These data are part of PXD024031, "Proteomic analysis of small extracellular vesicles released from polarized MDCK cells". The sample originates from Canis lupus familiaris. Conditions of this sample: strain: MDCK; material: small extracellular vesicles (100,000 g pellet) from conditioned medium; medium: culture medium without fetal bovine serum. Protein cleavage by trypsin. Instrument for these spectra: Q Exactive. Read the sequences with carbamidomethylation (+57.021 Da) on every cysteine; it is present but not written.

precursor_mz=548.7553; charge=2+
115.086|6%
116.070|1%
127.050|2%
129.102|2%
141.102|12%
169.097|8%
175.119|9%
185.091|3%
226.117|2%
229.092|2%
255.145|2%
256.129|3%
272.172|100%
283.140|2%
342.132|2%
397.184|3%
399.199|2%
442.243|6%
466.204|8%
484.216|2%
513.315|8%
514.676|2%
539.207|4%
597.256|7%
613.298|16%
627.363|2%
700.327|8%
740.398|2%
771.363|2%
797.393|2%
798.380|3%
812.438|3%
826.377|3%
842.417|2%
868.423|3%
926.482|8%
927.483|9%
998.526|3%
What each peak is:
141.102 → int PA-CO
169.097 → int PA
175.119 → y1
185.091 → int SP
226.117 → int GPA
229.092 → b4
255.145 → y2-NH3
256.129 → int PAS
272.172 → y2
283.140 → int GGPA
342.132 → int PED
397.184 → b6
466.204 → b7-H2O
484.216 → b7
597.256 → int PASPED
613.298 → y5
700.327 → y6
771.363 → y7
868.423 → y8
Peptide: GGGGPASPEDPR
Probability correct: 99%
PTMs: none | Calculated monoisotopic mass: 1095.4945 Da | Mass error: +1.4 ppm | Share of listed intensity explained: 73% | Cleavages seen: 6 of 11 | Precursor neutral mass: 1095.496 Da | Order not shown by the fragments: P8-D10